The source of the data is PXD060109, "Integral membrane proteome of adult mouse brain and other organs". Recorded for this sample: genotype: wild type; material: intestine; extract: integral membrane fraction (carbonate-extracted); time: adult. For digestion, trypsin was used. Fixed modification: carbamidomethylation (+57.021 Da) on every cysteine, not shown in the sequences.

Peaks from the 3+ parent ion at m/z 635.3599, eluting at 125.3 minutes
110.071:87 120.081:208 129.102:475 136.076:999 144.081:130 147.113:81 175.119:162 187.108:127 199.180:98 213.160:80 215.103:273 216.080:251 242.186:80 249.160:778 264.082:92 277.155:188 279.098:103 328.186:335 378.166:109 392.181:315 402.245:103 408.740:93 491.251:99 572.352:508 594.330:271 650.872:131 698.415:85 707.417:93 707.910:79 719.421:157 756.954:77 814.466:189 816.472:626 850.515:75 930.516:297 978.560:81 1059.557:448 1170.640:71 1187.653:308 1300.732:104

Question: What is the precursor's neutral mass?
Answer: First m/z − 1.00728, then × 3: 1903.058 Da.

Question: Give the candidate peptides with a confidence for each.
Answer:
* LYDVLIKENPFGIQVR, 99%

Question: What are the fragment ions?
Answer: 120.081: imm. F | 136.076: imm. Y | 175.119: y1 | 187.108: internal DV-28 | 213.160: internal VL | 215.103: internal DV | 242.186: internal IK | 249.160: a2 | 277.155: b2 | 279.098: internal YD | 328.186: internal DVL | 378.166: internal YDV | 392.181: b3 | 402.245: y3 | 408.740: y7(2+) | 491.251: b4 | 572.352: y5 | 594.330: y10(2+) | 650.872: y11(2+) | 698.415: y12-18(2+) | 707.417: y12(2+) | 719.421: y6 | 756.954: y13(2+) | 814.466: y14(2+) | 816.472: y7 | 930.516: y8 | 1059.557: y9 | 1187.653: y10 | 1300.732: y11